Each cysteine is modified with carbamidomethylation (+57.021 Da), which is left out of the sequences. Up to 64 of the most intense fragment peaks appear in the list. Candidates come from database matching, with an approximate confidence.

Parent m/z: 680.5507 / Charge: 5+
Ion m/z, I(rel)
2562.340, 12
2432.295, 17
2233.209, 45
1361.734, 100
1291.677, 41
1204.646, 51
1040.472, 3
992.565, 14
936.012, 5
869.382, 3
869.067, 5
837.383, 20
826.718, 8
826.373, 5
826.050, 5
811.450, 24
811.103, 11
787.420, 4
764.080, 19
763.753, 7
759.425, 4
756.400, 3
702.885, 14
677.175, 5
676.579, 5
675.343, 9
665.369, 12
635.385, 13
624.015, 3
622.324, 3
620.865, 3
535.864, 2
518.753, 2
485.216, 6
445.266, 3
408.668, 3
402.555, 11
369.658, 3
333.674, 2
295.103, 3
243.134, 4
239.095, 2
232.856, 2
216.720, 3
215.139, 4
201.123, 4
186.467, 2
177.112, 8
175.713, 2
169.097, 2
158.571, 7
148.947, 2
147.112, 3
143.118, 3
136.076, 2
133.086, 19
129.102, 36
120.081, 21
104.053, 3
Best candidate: FGISEGM[+15.9949]VMAAGPGGKDIFLLSPDAGAKPGHQVK (confidence 0.85)
Formula: C151H240N40O45S2
Theoretical neutral mass: 3397.7163 Da
Error: +0.2 ppm
Intensity explained: 40%
Cleavages seen: 11 of 33
From protein: Methionine--tRNA ligase (metG, Q8X7E7)
Precursor neutral mass: 3397.717 Da
Stretches of unproven order: F1-V8, G12-F19, P23-D24, A25-K28, P29-V33
Annotation: 104.05 (Imm-M), 120.08 (Imm-F), 129.10 (y(1)-H2O+), 147.11 (y(1)+), 665.37 (y(6)+), 702.89 (y(14)++), 759.43 (y(15)++), 763.75 (y(23)+++), 787.42 (y(24)+++), 811.10 (y(25)+++), 837.38 (b(8)+), 992.57 (y(10)+), 1204.65 (y(12)+), 1291.68 (y(13)+), 2562.34 (y(26)+)

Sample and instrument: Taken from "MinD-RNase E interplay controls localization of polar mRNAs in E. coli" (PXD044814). The sample was taken from Escherichia coli. Recorded for this sample: strain: chi1488 (minicell-producing); material: minicells (cell poles); extract: anti-GFP pull-down of MS2-GFP-bound RNA, on-bead tryptic digest. Proteolysis: trypsin. Spectrometer: Q Exactive Plus. Fragment peaks have been charge-reduced to 1+ wherever their charge could be determined.